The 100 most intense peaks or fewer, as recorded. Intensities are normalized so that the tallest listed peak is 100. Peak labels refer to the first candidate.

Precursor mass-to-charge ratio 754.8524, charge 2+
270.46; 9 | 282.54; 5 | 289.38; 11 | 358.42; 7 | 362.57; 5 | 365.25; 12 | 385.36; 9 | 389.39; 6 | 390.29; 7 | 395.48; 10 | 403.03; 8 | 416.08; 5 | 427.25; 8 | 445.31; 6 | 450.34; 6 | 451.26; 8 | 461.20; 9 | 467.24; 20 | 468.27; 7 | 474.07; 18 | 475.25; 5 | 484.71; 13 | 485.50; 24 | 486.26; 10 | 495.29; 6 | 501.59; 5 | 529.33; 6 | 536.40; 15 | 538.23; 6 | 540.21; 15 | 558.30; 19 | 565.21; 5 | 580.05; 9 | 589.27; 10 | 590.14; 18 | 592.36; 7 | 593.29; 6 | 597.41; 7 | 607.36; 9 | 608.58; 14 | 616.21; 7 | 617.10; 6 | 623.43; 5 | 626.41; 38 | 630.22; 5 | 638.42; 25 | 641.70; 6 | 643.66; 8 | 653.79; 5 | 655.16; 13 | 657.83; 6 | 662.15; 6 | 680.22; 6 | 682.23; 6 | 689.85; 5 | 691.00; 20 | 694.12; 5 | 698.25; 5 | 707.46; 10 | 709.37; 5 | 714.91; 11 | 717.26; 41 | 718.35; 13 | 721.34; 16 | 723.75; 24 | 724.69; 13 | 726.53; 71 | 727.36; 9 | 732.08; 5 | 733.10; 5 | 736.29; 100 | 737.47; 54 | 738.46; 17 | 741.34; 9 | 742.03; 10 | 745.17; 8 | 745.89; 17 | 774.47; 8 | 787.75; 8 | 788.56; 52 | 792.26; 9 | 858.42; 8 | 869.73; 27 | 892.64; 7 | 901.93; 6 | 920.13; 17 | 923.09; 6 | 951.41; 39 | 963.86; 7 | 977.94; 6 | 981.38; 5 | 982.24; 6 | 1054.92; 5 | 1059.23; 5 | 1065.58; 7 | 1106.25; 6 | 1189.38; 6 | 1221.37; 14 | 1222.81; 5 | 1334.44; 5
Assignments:
788.56	y7
717.26	y6
951.41	y8
558.30	b5
474.07	y4
745.89	p-H2O^2+
721.34	b6
540.21	b5-H2O
718.35	y6 isotope
289.38	y2
589.27	y5
792.26	b7
403.03	y3
774.47	b7-H2O
427.25	b4-H2O
445.31	b4
1334.44	b12
475.25	y4 isotope
First choice: SLEDLYAQDANNR 99%
Elemental formula: C62H97N19O25
Calculated mass: 1507.6903 Da
Intensity explained: 24%
Backbone bonds with an ion: 9 of 12
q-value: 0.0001
Neutral mass: 1507.690 Da

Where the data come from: Sample organism: Verticillium longisporum. Sample conditions: strain: Vl43; material: culture supernatant (exoproteome); medium: simulated xylem medium; time: 4 days in test medium after 4 days pre-culture. The proteins had been digested by trypsin. Acquisition: CID on LTQ Orbitrap Velos. Fragment tolerance: 0.5 m/z.